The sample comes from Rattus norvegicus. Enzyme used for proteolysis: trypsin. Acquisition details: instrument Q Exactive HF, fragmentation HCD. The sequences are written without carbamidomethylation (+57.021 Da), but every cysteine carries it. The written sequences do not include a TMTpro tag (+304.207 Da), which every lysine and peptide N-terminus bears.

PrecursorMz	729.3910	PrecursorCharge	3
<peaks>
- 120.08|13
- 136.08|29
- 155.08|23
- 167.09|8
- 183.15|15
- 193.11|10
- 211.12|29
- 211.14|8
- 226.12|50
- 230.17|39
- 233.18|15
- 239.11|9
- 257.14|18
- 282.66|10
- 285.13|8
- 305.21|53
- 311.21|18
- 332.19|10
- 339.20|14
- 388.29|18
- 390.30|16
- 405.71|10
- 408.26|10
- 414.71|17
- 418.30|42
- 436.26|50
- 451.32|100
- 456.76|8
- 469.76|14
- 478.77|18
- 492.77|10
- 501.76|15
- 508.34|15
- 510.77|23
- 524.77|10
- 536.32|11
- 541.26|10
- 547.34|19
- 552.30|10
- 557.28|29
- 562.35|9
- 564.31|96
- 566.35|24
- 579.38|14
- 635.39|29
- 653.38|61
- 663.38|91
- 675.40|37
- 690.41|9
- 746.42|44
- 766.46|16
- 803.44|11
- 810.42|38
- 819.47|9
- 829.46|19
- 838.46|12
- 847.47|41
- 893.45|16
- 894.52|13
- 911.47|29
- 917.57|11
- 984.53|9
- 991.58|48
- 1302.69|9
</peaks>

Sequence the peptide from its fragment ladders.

Precursor: m/z 729.3910; charge: 3+; neutral mass: 2185.151 Da.

y ladder, read from the C-terminal end, beginning with water plus a proton (19.018):
y1 451.32: +432.30 = K(+304.21)
y2 566.35: +115.03 = D
y3 653.38: +87.03 = S
y4 766.46: +113.08 = L/I
y ion 894.52: +128.06 = perhaps Q, or A + G (order unknown)
y ion 991.58: +97.06 = P
From the final y ion to the full peptide (MH+): 1194.58 = an unread stretch

b series, read from the N-terminus, beginning at a proton (1.007):
b1 436.26: +435.25 = M with the terminal +304.21
b2 564.31: +128.05 = Q
b3 663.38: +99.07 = V
b4 810.42: +147.04 = M(+15.99)
b5 911.47: +101.05 = T

b 911.47 plus y 991.58 differs from the neutral mass plus two protons by 284.12 = perhaps F + H (order unknown)

From these steps alone: MQVM[Oxidation]T<284.12>P<128.06>LSDK. I and L are not distinguished.

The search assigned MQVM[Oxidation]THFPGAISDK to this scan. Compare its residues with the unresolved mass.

HF weighs 284.127, for the gap of 284.12.
GA weighs 128.059, for the gap of 128.06.
Whole peptide: calculated 2185.152 Da, measured 2185.151.

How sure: 0.99
Peak annotations: y1 +K at 451.32; y2 +D at 566.35; y3 +S at 653.38; y4 +I at 766.46; y6 +GA at 894.52; y7 +P at 991.58; b1 +M at 436.26; b2 +Q at 564.31; b3 +V at 663.38; b4 +M[Oxidation] at 810.42; b5 +T at 911.47; b6++ +H at 524.77; b4-CH4SO at 746.42; b5-CH4SO at 847.47; b5-H2O at 893.45; b6-CH4SO at 984.53; a1 at 408.26; a2 at 536.32; a3 at 635.39; int. PG at 155.08; int. TH-CO at 211.12; int. PGA at 226.12; int. TH at 239.11; int. HF-CO at 257.14; int. HF at 285.13; int. PGAI at 339.20; int. PGAISD at 541.26; imm F at 120.08; tag ion at 305.21